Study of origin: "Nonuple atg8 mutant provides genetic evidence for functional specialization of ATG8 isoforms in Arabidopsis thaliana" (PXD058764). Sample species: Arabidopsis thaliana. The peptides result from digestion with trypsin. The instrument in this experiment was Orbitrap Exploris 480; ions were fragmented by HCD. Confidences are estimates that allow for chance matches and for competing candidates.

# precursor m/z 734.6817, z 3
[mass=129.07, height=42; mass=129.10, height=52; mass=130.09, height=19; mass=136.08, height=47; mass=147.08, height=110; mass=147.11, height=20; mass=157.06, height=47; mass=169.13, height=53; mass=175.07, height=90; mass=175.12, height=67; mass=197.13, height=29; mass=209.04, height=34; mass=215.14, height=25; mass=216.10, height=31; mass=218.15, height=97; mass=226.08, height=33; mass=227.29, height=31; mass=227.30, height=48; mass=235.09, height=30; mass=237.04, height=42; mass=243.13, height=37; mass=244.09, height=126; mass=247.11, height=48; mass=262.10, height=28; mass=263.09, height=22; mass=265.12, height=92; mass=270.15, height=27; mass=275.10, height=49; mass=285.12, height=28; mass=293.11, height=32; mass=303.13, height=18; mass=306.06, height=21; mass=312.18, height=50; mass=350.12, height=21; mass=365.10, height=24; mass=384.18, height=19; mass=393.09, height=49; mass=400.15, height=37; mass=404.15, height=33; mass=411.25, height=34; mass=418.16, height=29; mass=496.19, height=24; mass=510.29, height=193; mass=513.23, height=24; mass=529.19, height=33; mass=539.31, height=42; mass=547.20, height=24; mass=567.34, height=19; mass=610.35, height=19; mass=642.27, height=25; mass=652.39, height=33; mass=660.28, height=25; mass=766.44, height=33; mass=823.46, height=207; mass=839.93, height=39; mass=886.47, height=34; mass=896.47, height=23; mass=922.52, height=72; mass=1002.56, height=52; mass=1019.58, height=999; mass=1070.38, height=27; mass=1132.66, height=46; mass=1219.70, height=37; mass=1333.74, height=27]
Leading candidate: SSSC[Methylthio]LEDTNSLPVGNLQVHR, probability 0.99
Precursor error: +1.3 ppm | Matched intensity: 74% | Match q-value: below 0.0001 | Order taken from the database: E6-T8
Ion assignments: a2 147.08, b2-18 157.06, PV-28 internal 169.13, b2 175.07, y1 175.12, PV internal 197.13, SC[Methylthio]-28 internal 209.04, LE-28 internal 215.14, TN internal 216.10, C[Methylthio]L-28 internal 235.09, SC[Methylthio] internal 237.04, LE internal 243.13, b3-18 244.09, b3 262.10, C[Methylthio]L internal 263.09, TNS-18 internal 285.12, TNS internal 303.13, y2 312.18, SC[Methylthio]L internal 350.12, b4-18 393.09, y3 411.25, DTNS internal 418.16, y9^2 510.29, y4 539.31, y11^2 610.35, y5 652.39, y6 766.44, y7 823.46, y15^2 839.93, y16^2 896.47, y8 922.52, y9-17 1002.56, y9 1019.58, b10 1070.38, y10 1132.66, y11 1219.70, y12 1333.74